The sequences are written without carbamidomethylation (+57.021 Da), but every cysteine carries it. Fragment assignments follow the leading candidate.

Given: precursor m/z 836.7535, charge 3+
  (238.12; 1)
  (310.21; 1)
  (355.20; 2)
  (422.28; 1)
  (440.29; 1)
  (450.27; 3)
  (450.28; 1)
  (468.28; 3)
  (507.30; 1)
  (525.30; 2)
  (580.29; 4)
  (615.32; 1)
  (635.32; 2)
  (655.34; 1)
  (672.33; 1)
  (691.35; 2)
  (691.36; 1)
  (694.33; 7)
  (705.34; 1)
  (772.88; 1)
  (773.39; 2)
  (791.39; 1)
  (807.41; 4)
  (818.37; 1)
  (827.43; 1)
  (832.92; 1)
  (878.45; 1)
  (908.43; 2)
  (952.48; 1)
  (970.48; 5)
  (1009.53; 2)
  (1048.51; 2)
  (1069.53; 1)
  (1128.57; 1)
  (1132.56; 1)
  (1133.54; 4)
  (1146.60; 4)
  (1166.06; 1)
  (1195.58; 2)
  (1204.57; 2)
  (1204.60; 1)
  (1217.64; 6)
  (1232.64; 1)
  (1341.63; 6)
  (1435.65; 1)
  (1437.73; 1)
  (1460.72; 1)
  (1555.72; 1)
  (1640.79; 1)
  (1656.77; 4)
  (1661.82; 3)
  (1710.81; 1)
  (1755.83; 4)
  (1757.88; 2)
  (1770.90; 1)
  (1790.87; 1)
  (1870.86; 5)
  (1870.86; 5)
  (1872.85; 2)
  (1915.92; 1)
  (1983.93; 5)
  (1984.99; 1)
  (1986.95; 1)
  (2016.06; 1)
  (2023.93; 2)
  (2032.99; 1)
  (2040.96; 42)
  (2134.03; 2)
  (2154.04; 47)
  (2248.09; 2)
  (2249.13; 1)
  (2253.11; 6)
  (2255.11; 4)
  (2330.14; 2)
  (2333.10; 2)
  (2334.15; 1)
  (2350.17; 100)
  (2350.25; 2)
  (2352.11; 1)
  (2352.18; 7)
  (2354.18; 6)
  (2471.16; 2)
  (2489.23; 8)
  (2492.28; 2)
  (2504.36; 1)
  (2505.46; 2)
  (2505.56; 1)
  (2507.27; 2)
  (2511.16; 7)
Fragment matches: 580.29 is y4, 694.33 is y5, 807.41 is y6, 970.48 is y7, 1133.54 is y8, 1204.57 is y9, 1341.63 is y10, 1656.77 is y12, 1755.83 is y13, 1870.86 is y14, 1983.93 is y15, 2040.96 is y16, 2154.04 is y17, 2253.11 is y18, 2350.17 is y19, 355.20 is b4, 468.28 is b5, 525.30 is b6, 2334.15 is b20, 2023.93 is y16-NH3, 238.12 is b3-H2O, 450.27 is b5-H2O, 507.30 is b6-H2O, 440.29 is a5
Best candidate: GTPVLGLDVWEHAYYLNYQNR (prob. 99%)
Modifications: none
Explained intensity: 67%
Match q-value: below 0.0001
Measured neutral mass: 2507.239 Da
Residues whose order the peaks leave open: G1-T2, W10-E11, Y18-N20

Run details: The sample is from Chryseobacterium nematophagum. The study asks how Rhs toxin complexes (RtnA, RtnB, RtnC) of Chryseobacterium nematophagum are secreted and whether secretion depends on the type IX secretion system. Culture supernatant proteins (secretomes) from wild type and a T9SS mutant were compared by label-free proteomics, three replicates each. The sample: material: culture supernatant (secreted proteins); time: overnight culture; extract: TCA precipitation. The digestion used trypsin. Tandem mass spectra were obtained on timsTOF HT.